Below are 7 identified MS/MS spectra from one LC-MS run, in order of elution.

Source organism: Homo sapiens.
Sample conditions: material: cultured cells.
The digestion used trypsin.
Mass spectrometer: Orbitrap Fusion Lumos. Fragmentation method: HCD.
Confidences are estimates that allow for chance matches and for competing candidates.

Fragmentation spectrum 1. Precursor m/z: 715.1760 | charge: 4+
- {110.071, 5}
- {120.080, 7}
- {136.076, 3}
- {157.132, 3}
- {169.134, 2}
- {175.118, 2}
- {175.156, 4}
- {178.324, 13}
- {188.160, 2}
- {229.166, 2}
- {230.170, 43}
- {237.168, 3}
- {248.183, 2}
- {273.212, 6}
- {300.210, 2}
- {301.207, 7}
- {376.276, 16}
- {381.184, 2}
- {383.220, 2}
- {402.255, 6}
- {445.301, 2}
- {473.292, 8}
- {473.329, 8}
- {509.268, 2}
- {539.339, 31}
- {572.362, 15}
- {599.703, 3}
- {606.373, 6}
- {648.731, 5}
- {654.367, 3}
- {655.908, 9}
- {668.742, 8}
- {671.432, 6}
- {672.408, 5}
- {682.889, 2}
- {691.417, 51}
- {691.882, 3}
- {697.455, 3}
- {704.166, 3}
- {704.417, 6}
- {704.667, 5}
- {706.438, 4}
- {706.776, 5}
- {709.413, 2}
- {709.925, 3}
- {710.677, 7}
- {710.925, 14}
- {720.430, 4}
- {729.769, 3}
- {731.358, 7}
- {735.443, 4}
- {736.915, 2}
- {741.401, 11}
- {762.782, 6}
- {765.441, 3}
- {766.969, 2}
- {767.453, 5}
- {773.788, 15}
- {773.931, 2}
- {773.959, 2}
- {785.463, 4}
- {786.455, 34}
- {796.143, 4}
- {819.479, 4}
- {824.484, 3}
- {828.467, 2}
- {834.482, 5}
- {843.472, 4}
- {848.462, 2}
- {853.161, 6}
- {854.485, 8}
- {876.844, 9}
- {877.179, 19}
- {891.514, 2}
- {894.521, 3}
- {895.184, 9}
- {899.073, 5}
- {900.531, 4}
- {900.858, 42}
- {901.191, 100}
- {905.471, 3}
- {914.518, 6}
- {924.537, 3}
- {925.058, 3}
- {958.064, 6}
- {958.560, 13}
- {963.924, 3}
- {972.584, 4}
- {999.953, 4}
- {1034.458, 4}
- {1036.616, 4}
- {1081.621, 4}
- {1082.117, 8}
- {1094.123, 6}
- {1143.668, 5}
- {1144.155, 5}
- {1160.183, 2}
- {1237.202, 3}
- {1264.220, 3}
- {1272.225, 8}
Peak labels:
y1 +K(+229.16) 376.276
y2 +Y 539.339
y3 +D 654.367
y4 +S 741.401
y5 +L 854.485
y6^2 +K(+229.16) 606.373
y7^2 +V 655.908
y8^2 +E 720.430
y9^3 +K(+229.16) 599.703
y10^2 +F 972.584
y10^3 648.731
y11^3 +A 672.408
y12^2 +G 1036.616
y12^3 691.417
y13^2 +D 1094.123
y13^3 729.769
y14^2 +V 1143.668
y14^3 762.782
y16^3 +AV 819.479
y17^3 +T 853.161
b1 +(+229.16)-A 301.207
b2 +T 402.255
b3 +A 473.292
b4 +V 572.362
b5 +V 671.432
b6 +D 786.455
b7 +G 843.472
b8 +A 914.518
b10^2 +FK(+229.16) 709.925
b13^3 +EVK(+229.16) 668.742
b14^3 +L 706.438
b15^3 +S 735.443
b16^2 +D 1160.183
b16^3 773.788
b11-18^2 765.441
a1 273.212
a3 445.301
prec-18^4 710.677
prec-17^4 710.925
Imm-F 120.080
Imm-Y 136.076
intact tag 230.170
b14^3 13C 706.776
Rank 1: (+229.16)-ATAVVDGAFK(+229.16)EVK(+229.16)LSDYK(+229.16), probability 99%
Calculated mass: 2856.6772 Da
Precursor mass error: -0.8 ppm
Cleavages seen: 17 of 17
Species: Homo sapiens
Precursor neutral mass: 2856.675 Da

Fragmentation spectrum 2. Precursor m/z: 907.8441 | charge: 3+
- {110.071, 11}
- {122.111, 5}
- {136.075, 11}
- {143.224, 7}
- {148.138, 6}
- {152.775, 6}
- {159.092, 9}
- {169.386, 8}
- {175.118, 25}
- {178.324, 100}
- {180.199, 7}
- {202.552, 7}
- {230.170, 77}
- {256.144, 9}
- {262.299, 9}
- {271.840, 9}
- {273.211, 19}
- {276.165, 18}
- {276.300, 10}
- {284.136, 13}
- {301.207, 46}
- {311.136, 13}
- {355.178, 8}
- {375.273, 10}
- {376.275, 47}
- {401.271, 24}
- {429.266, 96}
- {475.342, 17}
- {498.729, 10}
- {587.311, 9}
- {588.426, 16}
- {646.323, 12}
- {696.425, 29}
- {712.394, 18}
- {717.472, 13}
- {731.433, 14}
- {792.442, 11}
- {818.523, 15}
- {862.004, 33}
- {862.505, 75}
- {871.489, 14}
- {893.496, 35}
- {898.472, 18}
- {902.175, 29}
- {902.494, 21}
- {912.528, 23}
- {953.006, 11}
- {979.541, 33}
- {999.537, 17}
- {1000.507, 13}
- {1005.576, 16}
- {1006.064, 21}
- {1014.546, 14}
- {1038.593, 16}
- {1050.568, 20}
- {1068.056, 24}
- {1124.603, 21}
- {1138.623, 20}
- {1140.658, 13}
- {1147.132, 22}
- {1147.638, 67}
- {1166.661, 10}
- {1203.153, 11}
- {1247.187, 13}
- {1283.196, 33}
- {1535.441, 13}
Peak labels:
y1 +K(+229.16) 376.275
y2 +V 475.342
y3 +L 588.426
y4 +E 717.472
y5 +T 818.523
y7 +GY 1038.593
y11^2 862.004
y12^2 +T 912.528
y13^2 +W 1005.576
y15^2 +PW 1147.132
b1 +(+229.16)-A 301.207
b2 +Q 429.266
b4 +PW 712.394
b5 +W 898.472
b6 +T 999.537
y15-17^2 1138.623
a1 273.211
a2 401.271
prec-17^3 902.175
Imm-Y 136.075
Imm-W 159.092
intact tag 230.170
Rank 1: (+229.16)-AQPWWTPK(+229.16)ETGYTELVK(+229.16), probability 99%
Calculated mass: 2720.5146 Da
Precursor mass error: -1.5 ppm
Cleavages seen: 11 of 16
Species: Homo sapiens
Precursor neutral mass: 2720.510 Da

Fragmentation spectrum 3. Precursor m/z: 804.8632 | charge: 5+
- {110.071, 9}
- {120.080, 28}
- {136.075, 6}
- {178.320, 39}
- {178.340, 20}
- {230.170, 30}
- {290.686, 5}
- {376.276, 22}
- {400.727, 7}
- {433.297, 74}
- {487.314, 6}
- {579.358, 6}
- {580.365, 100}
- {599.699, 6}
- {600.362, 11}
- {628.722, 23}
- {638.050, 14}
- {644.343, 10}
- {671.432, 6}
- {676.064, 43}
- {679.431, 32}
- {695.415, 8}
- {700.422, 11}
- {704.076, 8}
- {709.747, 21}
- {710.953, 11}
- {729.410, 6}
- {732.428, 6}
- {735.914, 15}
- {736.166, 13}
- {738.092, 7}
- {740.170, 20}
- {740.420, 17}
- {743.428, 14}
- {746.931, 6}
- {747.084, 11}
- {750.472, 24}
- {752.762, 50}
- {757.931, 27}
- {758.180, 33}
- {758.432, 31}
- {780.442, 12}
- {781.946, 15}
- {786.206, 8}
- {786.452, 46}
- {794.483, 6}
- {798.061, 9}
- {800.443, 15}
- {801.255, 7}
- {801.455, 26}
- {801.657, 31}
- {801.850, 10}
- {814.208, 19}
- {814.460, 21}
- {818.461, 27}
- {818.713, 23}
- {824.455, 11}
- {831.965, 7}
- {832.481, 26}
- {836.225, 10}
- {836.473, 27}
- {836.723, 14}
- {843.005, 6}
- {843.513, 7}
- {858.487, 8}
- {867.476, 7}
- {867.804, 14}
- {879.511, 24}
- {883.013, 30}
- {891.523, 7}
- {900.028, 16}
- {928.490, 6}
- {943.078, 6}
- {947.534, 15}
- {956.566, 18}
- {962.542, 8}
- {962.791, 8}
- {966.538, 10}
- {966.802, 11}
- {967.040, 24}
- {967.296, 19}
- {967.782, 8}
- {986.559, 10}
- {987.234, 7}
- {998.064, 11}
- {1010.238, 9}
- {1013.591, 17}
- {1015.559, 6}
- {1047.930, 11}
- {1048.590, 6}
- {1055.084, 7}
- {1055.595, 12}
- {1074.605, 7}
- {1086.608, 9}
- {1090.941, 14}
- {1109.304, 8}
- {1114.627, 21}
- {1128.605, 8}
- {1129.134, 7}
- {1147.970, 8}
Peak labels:
y1 +K(+229.16) 376.276
y2 +G 433.297
y3 +F 580.365
y3^2 290.686
y4 +V 679.431
y5 +A 750.472
y6 +E 879.511
y9^2 +K(+229.16)AL 710.953
y11^2 +NE 832.481
y12^2 +T 883.013
y13^2 +E 947.534
y14^2 +T 998.064
y15^2 +N 1055.084
b4 644.343
b5 +R 800.443
b5^2 400.727
b11^2 843.005
b13^2 +GG 900.028
b13^3 600.362
b14^2 +L 956.566
b14^3 638.050
b15^2 +N 1013.591
b15^3 676.064
b16^3 +T 709.747
b17^3 +E 752.762
b18^3 +T 786.452
b19^3 +N 824.455
b20^3 +E 867.476
b21^3 +K(+229.16) 986.559
b22^3 +A 1010.238
b23^3 +L 1047.930
b24^3 +E 1090.941
b25^3 +A 1114.627
b13-17^2 891.523
b16-17^2 1055.595
prec-18^5 801.255
prec-17^5 801.455
int EK(+229.16)AL 671.432
Imm-F 120.080
intact tag 230.170
prec-17^5 13C 801.657
prec-17^5 13C2 801.850
b11^2 13C 843.513
b20^3 13C 867.804
Rank 1: (+229.16)-VEADRPGK(+229.16)LFIGGLNTETNEK(+229.16)ALEAVFGK(+229.16), probability 99%
Calculated mass: 4019.2867 Da
Precursor mass error: -1.8 ppm
Cleavages seen: 19 of 28
Species: Homo sapiens
Precursor neutral mass: 4019.280 Da

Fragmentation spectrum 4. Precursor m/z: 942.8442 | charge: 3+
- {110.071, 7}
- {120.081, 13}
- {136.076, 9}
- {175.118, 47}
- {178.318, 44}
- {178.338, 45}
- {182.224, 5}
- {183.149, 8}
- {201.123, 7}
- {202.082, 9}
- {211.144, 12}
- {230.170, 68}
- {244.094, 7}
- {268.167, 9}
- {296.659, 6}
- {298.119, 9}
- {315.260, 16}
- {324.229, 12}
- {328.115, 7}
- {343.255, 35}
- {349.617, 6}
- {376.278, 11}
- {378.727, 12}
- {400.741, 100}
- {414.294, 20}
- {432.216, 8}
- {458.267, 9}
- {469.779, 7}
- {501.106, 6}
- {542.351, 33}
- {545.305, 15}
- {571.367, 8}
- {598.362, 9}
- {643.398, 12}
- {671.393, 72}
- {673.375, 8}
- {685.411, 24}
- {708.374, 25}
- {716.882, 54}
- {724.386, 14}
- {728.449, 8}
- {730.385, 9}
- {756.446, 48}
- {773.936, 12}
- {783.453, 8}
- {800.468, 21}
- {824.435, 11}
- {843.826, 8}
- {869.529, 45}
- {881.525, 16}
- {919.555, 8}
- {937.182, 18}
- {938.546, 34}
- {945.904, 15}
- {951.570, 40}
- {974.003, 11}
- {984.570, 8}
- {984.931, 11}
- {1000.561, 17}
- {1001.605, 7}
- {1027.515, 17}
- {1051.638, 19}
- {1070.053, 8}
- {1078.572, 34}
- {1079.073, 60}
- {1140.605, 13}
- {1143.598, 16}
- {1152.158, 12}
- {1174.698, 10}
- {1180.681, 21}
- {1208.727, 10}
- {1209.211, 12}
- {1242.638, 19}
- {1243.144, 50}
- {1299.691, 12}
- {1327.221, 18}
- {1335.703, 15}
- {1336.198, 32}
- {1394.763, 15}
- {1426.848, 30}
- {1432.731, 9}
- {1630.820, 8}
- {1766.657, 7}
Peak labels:
y1 +R 175.118
y3 +QE 432.216
y4 +L 545.305
y6 +VR 800.468
y6^2 400.741
y11^2 716.882
y18^2 1078.572
y21^2 +AQE 1242.638
b1 +(+229.16)-L 343.255
b2 +A 414.294
b3 +Q 542.351
b4 +E 671.393
b6 +PL 881.525
b7 +G 938.546
b8 +L 1051.638
b9 +E 1180.681
b11 +VD 1394.763
y6-17 783.453
y8-17 1027.515
y9-17 1140.605
y11-17^2 708.374
y18-17^2 1070.053
a1 315.260
a4 643.398
prec-17^3 937.182
int PL-28 183.149
int PL 211.144
int DQ 244.094
int PLG 268.167
Imm-F 120.081
intact tag 230.170
y18^2 13C 1079.073
y21^2 13C 1243.144
Rank 1: (+229.16)-LAQEPLGLEVDQFLEDVRLQER, probability 99%
Calculated mass: 2825.5126 Da
Precursor mass error: -0.7 ppm
Cleavages seen: 13 of 21
Species: Homo sapiens
Precursor neutral mass: 2825.511 Da

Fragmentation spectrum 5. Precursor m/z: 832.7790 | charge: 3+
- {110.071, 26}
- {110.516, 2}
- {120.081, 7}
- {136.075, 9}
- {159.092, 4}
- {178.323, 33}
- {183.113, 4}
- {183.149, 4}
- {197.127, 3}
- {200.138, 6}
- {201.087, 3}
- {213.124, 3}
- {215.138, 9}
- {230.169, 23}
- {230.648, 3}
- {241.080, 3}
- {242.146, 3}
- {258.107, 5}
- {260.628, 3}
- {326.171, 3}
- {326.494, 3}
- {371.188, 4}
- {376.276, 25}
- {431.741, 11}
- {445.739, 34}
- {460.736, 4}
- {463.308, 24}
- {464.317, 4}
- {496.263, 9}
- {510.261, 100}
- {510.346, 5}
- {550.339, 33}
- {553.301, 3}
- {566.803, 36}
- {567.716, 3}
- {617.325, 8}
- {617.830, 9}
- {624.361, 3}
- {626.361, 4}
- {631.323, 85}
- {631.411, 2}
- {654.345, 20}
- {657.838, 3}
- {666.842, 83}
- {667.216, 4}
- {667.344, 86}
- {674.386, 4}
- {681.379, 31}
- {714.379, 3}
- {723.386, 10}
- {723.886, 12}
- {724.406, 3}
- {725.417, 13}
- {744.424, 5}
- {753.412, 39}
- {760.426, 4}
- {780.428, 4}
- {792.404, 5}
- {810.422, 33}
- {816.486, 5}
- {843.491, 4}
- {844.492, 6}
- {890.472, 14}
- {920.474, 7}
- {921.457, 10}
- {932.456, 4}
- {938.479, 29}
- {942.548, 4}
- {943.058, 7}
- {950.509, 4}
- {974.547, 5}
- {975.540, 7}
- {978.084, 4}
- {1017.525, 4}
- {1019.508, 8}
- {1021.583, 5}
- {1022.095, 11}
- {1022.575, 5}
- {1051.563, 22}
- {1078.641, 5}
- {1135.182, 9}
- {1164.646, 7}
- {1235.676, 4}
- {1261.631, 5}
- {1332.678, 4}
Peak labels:
y1 +K(+229.16) 376.276
y2 +S 463.308
y3 +S 550.339
y4 +M 681.379
y5 +E 810.422
y6 +Q 938.479
y7 +L 1051.563
y8 +L 1164.646
y9 +A 1235.676
b3 +(+229.16)-YFN 654.345
b4 +V 753.412
b5 +H 890.472
b5^2 445.739
b6 +E 1019.508
b6^2 510.261
b7^2 +L 566.803
b8 +E 1261.631
b8^2 631.323
b9 +A 1332.678
b9^2 666.842
b10^2 +L 723.386
y6-18 920.474
y6-17 921.457
y6-18^2 460.736
b9-18^2 657.838
b10-18^2 714.379
a4 725.417
int EA 201.087
int QE 258.107
Imm-H 110.071
Imm-F 120.081
Imm-Y 136.075
intact tag 230.169
b9^2 13C 667.344
b10^2 13C 723.886
Rank 1: (+229.16)-YFNVHELEALLQEMSSK(+229.16), probability 99%
Calculated mass: 2495.3136 Da
Precursor mass error: +0.6 ppm
Cleavages seen: 14 of 16
Species: Homo sapiens
Precursor neutral mass: 2495.315 Da

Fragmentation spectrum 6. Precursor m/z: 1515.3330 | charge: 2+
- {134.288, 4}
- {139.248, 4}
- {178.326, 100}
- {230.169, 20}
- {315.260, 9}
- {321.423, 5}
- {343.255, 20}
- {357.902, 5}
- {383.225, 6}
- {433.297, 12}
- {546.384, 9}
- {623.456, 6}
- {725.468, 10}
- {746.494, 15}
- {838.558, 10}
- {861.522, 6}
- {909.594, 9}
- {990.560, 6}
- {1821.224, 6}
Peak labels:
y2 +GK(+229.16) 433.297
y3 +L 546.384
y5 +SL 746.494
y6 +D 861.522
y7 +E 990.560
b1 +(+229.16)-L 343.255
b5 725.468
b6 +L 838.558
b7 +A 909.594
a1 315.260
int PLTA 383.225
intact tag 230.169
Rank 1: (+229.16)-LPLTALAQNMQEASTQLEDSLLGK(+229.16), probability 90%
Calculated mass: 3028.6520 Da
Precursor mass error: -0.2 ppm
Cleavages seen: 9 of 23
Species: Homo sapiens
Precursor neutral mass: 3028.651 Da

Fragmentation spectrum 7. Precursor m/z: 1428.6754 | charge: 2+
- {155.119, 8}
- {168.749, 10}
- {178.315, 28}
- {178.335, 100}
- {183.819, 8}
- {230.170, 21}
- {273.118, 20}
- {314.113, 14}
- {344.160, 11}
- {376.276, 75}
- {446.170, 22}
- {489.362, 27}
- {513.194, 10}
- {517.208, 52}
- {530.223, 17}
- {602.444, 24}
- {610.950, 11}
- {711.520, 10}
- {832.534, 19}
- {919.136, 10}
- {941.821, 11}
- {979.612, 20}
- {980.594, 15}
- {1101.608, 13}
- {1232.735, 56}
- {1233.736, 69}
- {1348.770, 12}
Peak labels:
y1 +K(+229.16) 376.276
y2 +I 489.362
y3 +L 602.444
y5 +TE 832.534
y6 +F 979.612
y9 +PGV 1232.735
b4 446.170
b5 +A 517.208
b3-18 314.113
int TGN 273.118
intact tag 230.170
y9 13C 1233.736
Rank 1: (+42.01)-MTGNAGEWC(+57.02)LMESDPGVFTELIK(+229.16), probability 90%
Calculated mass: 2855.3383 Da
Precursor mass error: -0.7 ppm
Cleavages seen: 8 of 22
Species: Homo sapiens
Precursor neutral mass: 2855.336 Da